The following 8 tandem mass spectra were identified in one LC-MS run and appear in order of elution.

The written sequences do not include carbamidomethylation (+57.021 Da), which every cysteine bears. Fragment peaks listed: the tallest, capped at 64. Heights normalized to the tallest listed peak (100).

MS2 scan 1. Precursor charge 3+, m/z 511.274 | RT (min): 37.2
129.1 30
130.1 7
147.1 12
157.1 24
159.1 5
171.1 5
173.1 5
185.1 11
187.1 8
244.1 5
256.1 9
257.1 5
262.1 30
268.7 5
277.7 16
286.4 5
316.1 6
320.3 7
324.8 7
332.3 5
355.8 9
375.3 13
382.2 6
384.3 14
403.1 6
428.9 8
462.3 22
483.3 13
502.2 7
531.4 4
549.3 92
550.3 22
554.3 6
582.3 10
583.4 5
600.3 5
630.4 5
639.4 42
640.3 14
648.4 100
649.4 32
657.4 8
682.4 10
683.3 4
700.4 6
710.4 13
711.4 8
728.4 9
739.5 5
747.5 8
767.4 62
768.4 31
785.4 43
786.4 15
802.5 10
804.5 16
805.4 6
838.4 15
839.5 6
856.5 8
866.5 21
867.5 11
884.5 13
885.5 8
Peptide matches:
* EGGRTVGAGVVSSIDK, probability 0.99
Calculated monoisotopic mass: 1530.8002 Da
Source protein: Elongation factor Tu (tuf, A0A147J9N6)
Fragment annotation: 129.1 (y1-H2O); 147.1 (y1); 159.1 (a2); 187.1 (b2); 262.1 (y2); 324.8 (y6^2+); 355.8 (b8-H2O^2+); 375.3 (y3); 382.2 (b4-H2O); 384.3 (b9-H2O^2+); 462.3 (y4); 483.3 (b5-H2O or b11-H2O^2+); 531.4 (y5-H2O); 549.3 (y5); 550.3 (y5 isotope); 582.3 (b6-H2O); 600.3 (b6); 630.4 (y6-H2O); 639.4 (b7-H2O); 648.4 (y6); 649.4 (y6 isotope); 657.4 (b7); 710.4 (b8-H2O); 728.4 (b8); 747.5 (y7); 767.4 (b9-H2O); 768.4 (b9-H2O isotope); 785.4 (b9); 786.4 (b9 isotope); 804.5 (y8); 805.4 (y8 isotope); 866.5 (b10-H2O); 867.5 (b10-H2O isotope); 884.5 (b10); 885.5 (b10 isotope)

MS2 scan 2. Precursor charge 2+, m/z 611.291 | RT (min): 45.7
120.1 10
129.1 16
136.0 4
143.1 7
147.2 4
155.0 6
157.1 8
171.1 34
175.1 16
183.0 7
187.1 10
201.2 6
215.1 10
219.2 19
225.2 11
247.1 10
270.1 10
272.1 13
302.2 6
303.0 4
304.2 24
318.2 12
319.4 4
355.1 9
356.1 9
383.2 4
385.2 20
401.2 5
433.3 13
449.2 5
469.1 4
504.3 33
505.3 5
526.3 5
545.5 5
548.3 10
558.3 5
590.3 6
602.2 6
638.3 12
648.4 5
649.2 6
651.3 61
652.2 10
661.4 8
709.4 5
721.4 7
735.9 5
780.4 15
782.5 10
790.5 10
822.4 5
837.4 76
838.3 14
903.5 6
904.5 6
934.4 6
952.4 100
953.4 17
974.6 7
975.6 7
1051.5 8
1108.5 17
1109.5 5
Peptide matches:
* LGVDGEFAEER, probability 0.99
Calculated monoisotopic mass: 1220.5673 Da
Source protein: Type 1 glutamine amidotransferase (N4G62_00295, A0ABU5LKK5)
Fragment annotation: 120.1 (imm(F)); 143.1 (a2); 157.1 (y1-H2O); 171.1 (b2); 175.1 (y1); 270.1 (b3); 304.2 (y2); 385.2 (b4); 433.3 (y3); 504.3 (y4); 505.3 (y4 isotope); 526.3 (y9^2+); 651.3 (y5); 652.2 (y5 isotope); 780.4 (y6); 837.4 (y7); 838.3 (y7 isotope); 934.4 (y8-H2O); 952.4 (y8); 953.4 (y8 isotope); 1051.5 (y9); 1108.5 (y10); 1109.5 (y10 isotope)

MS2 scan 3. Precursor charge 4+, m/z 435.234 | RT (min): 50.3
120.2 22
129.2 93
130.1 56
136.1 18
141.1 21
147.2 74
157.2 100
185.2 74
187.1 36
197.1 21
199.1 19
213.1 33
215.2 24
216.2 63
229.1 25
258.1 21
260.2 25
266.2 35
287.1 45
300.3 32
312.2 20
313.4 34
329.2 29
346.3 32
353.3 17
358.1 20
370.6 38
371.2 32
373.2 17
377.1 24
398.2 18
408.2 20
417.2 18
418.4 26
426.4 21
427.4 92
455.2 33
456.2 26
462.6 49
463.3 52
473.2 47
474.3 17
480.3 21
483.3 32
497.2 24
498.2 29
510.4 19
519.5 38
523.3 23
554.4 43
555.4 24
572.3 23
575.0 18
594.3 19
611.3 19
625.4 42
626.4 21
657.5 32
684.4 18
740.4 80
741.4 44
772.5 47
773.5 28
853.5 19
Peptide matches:
* SQAADVELALDAAHKAK, probability 0.99
Calculated monoisotopic mass: 1736.9057 Da
Fragment annotation: 129.2 (y1-H2O); 147.2 (y1); 199.1 (b2-NH3); 216.2 (b2); 287.1 (b3); 313.4 (y6^2+); 329.2 (y3-NH3); 346.3 (y3); 358.1 (b4); 418.4 (y8-H2O^2+); 427.4 (y8^2+); 462.6 (y9^2+); 473.2 (b5); 474.3 (b5 isotope); 483.3 (y4); 519.5 (y10^2+); 554.4 (y5); 572.3 (b6); 575.0 (y11-H2O^2+); 625.4 (y6); 626.4 (y6 isotope); 740.4 (y7); 741.4 (y7 isotope); 853.5 (y8)

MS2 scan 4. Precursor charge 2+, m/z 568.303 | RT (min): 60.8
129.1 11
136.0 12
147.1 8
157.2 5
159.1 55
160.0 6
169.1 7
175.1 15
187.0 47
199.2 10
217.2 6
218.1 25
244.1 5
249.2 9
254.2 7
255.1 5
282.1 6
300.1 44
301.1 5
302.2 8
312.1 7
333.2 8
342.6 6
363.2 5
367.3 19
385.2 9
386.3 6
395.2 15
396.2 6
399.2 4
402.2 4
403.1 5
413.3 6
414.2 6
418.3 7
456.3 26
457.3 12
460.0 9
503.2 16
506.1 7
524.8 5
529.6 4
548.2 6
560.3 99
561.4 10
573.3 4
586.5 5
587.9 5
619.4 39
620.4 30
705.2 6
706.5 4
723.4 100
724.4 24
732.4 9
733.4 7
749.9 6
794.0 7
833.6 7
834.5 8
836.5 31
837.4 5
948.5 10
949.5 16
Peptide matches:
* EGLLYGGLDAK, probability 0.99
Calculated monoisotopic mass: 1134.5921 Da
Fragment annotation: 129.1 (y1-H2O); 136.0 (imm(Y)); 147.1 (y1); 159.1 (a2); 169.1 (b2-H2O); 187.0 (b2); 218.1 (y2); 282.1 (b3-H2O); 300.1 (b3); 333.2 (y3); 385.2 (a4); 395.2 (b4-H2O); 413.3 (b4); 503.2 (y5); 560.3 (y6); 561.4 (y6 isotope); 723.4 (y7); 724.4 (y7 isotope); 836.5 (y8); 837.4 (y8 isotope); 949.5 (y9)

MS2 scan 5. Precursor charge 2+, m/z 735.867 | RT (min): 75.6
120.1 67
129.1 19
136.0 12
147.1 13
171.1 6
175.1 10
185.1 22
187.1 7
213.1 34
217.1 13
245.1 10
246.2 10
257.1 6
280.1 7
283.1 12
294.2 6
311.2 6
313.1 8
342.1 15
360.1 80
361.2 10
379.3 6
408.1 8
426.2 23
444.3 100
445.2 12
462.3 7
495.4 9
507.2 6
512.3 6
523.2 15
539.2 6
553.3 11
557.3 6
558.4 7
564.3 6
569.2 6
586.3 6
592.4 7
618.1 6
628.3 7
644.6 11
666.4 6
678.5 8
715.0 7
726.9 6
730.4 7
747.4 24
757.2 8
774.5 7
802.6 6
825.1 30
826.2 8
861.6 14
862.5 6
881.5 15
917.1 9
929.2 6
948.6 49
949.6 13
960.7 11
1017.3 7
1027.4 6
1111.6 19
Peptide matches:
* DPFYSNGFVPTVK, probability 0.99
Calculated monoisotopic mass: 1469.7191 Da
Fragment annotation: 120.1 (imm(F)); 129.1 (y1-H2O); 136.0 (imm(Y)); 147.1 (y1); 185.1 (a2); 213.1 (b2); 246.2 (y2); 342.1 (b3-H2O); 360.1 (b3); 361.2 (b3 isotope); 426.2 (y4-H2O); 444.3 (y4); 445.2 (y4 isotope); 523.2 (b4); 592.4 (b5-H2O); 678.5 (y12^2+); 726.9 (precursor-H2O^2+); 730.4 (y7-NH3); 747.4 (y7); 861.6 (y8); 862.5 (y8 isotope); 948.6 (y9); 949.6 (y9 isotope); 1027.4 (b9); 1111.6 (y10)

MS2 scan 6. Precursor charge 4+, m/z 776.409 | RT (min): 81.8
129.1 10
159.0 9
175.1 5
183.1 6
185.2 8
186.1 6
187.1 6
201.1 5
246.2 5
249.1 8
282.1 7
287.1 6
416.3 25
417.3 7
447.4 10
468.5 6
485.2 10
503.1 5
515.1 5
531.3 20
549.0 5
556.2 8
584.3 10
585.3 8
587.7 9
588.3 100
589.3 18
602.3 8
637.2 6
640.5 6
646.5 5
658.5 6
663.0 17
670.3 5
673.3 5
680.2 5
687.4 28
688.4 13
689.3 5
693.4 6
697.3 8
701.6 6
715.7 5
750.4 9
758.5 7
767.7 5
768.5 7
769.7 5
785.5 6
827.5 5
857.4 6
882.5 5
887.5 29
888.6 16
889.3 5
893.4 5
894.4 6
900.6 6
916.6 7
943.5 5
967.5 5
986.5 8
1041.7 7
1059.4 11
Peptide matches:
* VIKDQIANFGTEAQVSETGQVLSVGDGIAR, probability 0.99
Calculated monoisotopic mass: 3101.5993 Da
Fragment annotation: 175.1 (y1); 185.2 (a2); 246.2 (y2); 416.3 (y4); 417.3 (y4 isotope); 531.3 (y5); 584.3 (b5); 588.3 (y6); 589.3 (y6 isotope); 687.4 (y7); 688.4 (y7 isotope); 750.4 (b7-H2O); 768.5 (b7); 882.5 (b8); 887.5 (y9); 888.6 (y9 isotope); 1059.4 (b20^2+)

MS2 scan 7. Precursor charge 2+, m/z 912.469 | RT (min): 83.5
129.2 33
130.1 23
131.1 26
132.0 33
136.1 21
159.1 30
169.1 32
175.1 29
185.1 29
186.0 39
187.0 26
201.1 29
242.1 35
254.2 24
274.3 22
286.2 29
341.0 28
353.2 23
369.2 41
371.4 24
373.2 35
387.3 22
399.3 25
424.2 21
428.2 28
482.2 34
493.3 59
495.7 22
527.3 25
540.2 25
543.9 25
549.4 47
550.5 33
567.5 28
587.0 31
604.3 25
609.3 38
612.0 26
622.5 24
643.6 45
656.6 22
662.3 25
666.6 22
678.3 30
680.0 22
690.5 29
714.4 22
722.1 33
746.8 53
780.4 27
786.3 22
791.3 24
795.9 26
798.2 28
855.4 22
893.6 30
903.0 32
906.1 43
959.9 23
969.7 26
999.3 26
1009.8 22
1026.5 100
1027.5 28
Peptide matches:
* IQEGVASLGGYAEVFQR, probability 0.99
Calculated monoisotopic mass: 1822.9214 Da
Fragment annotation: 136.1 (imm(Y)); 175.1 (y1); 242.1 (b2); 286.2 (y2-NH3); 353.2 (b3-H2O); 428.2 (b4); 527.3 (b5); 549.4 (y4); 678.3 (y5); 780.4 (b8-H2O); 855.4 (b9); 903.0 (precursor-H2O^2+); 1026.5 (y9); 1027.5 (y9 isotope)

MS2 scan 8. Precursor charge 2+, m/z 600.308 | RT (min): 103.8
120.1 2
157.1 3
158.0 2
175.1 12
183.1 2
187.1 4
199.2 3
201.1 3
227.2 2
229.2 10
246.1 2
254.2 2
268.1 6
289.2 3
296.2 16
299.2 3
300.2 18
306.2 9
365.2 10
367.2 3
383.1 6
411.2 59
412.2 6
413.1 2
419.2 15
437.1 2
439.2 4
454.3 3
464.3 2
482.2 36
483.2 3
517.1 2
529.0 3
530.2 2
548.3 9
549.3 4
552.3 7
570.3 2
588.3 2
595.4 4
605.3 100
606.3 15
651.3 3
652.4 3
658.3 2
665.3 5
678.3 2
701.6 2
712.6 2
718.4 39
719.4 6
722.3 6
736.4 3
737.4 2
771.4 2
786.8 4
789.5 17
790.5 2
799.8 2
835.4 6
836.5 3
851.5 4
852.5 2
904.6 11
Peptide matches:
* [Gln->pyro-Glu]-QALDALGELMR, probability 0.99
Calculated monoisotopic mass: 1198.6016 Da
Source protein: Outer membrane protein assembly factor BamD (bamD, A0A147HTL9)
Fragment annotation: 157.1 (y1-H2O); 175.1 (y1); 183.1 (b2); 268.1 (a3); 289.2 (y2-NH3); 296.2 (b3); 306.2 (y2); 411.2 (b4); 412.2 (b4 isotope); 419.2 (y3); 454.3 (a5); 482.2 (b5); 483.2 (b5 isotope); 548.3 (y4); 549.3 (y4 isotope); 588.3 (y5-NH3); 595.4 (b6); 605.3 (y5); 606.3 (y5 isotope); 652.4 (b7); 718.4 (y6); 719.4 (y6 isotope); 771.4 (y7-H2O); 789.5 (y7); 790.5 (y7 isotope); 904.6 (y8)

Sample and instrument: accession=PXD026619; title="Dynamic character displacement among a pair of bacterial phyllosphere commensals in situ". Species in the dataset: Rhizobium sp. Leaf68 and Sphingomonas sp. Leaf257. Proteins were cut into peptides with trypsin. MS instrument: Orbitrap Fusion | fragmentation: HCD. Fragment tolerance: 0.5 m/z.